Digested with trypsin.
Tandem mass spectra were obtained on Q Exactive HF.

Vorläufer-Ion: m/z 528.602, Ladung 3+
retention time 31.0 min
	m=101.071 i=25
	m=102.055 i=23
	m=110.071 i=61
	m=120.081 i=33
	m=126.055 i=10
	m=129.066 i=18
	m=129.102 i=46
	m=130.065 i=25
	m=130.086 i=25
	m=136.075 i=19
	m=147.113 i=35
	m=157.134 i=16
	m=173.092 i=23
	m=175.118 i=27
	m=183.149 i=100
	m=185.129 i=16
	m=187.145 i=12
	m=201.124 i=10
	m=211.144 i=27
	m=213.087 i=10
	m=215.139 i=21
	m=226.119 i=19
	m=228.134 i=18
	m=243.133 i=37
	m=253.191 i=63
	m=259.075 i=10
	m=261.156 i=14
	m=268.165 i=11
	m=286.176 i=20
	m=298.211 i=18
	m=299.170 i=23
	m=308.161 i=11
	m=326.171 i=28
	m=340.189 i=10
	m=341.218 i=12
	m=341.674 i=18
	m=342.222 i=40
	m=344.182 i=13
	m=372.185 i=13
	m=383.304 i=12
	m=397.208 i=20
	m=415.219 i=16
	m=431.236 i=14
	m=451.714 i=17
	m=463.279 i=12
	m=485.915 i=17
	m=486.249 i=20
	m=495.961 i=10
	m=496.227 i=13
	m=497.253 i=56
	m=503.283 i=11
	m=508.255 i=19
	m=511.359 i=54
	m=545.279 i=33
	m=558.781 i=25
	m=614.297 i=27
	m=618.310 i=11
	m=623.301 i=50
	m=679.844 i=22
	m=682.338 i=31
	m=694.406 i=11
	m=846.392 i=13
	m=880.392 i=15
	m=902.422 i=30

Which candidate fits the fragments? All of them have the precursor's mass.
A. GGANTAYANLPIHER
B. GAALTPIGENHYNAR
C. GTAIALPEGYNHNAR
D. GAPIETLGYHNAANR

D

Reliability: 0.99
Peak assignments: 101.071: a2, 102.055: Imm-E, 110.071: Imm-H, 129.066: b2, 136.075: Imm-Y, 175.118: y1, 226.119: b3, 326.171: int. IET-H2O, 340.189: int. PIE, 341.674: y6++, 344.182: int. IET, 431.236: y4, 451.714: y8++, 485.915: y13+++, 486.249: y13+++ isotope, 508.255: y9++, 545.279: y5, 558.781: y10++, 614.297: y11-H2O++, 623.301: y11++, 679.844: y12++, 682.338: y6, 902.422: y8